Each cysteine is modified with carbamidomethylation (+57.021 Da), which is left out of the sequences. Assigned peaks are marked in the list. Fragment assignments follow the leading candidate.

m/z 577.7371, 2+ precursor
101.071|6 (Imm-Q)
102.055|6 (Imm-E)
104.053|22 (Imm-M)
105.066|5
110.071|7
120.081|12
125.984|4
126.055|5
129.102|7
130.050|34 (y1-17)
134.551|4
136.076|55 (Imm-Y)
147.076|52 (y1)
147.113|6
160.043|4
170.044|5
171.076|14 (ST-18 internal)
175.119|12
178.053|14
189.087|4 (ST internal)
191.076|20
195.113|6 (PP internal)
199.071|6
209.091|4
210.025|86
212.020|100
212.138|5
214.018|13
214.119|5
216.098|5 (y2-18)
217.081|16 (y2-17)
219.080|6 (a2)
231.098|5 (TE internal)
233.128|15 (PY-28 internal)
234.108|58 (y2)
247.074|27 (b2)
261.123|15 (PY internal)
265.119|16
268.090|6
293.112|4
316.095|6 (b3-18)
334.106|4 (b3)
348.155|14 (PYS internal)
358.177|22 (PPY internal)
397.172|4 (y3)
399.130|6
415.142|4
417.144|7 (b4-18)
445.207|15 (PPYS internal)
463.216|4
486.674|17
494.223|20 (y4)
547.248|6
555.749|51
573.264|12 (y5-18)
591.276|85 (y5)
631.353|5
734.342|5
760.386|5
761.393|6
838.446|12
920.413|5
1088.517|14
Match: MDSTEPPYSQ
Posterior probability: 99%
Other candidates: none found
Modified residues: none; Calculated mass: 1153.4598 Da; Explained intensity: 52%; Backbone bonds with an ion: 7 of 9; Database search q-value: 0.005; Neutral mass: 1153.460 Da; Order taken from the database: M1-D2, T4-E5

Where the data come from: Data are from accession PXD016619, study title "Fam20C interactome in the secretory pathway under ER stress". Taxon: Homo sapiens. Experimental condition: strain: HepG2; material: cells; genotype: FLAG-tagged Fam20C overexpression; extract: anti-FLAG immunoprecipitation, in-gel digest. enzyme=trypsin. Instrument and fragmentation method: Q Exactive, HCD.